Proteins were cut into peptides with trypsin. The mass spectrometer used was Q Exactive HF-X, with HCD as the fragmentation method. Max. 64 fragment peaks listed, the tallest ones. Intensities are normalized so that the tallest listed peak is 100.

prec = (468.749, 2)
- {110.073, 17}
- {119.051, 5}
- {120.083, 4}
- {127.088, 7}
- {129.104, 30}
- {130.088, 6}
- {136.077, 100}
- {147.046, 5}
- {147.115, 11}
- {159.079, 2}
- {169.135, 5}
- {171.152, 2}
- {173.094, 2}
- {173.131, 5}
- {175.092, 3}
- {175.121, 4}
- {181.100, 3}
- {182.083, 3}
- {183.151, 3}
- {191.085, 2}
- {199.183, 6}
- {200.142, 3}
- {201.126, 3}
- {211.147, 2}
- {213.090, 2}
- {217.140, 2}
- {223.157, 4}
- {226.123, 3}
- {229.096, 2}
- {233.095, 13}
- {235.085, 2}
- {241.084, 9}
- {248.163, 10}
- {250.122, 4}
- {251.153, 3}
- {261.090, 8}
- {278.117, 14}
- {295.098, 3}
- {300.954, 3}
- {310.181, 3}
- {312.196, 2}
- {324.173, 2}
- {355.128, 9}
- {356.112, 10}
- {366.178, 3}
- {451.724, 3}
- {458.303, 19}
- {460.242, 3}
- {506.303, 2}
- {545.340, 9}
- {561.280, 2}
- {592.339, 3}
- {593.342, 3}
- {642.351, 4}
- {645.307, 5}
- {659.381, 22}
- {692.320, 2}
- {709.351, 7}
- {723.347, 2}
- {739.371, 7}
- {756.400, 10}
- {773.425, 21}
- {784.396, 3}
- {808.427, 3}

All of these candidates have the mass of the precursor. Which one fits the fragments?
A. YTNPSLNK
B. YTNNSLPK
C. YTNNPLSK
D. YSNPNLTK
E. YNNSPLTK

Option: E; peptide: YNNSPLTK. b and y ions matched in the spectrum: 2 for A, 2 for B, 2 for C, 3 for D and 7 for E.

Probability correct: 99%
Peak assignments: 147.115 -> y1, 248.163 -> y2, 458.303 -> y4, 545.340 -> y5, 659.381 -> y6, 773.425 -> y7, 278.117 -> b2, 129.104 -> y1-H2O, 130.088 -> y1-NH3, 642.351 -> y6-NH3, 756.400 -> y7-NH3, 261.090 -> b2-NH3, 250.122 -> a2, 183.151 -> PL-CO internal, 211.147 -> PL internal, 229.096 -> NN internal, 312.196 -> PLT internal, 136.077 -> immonium Y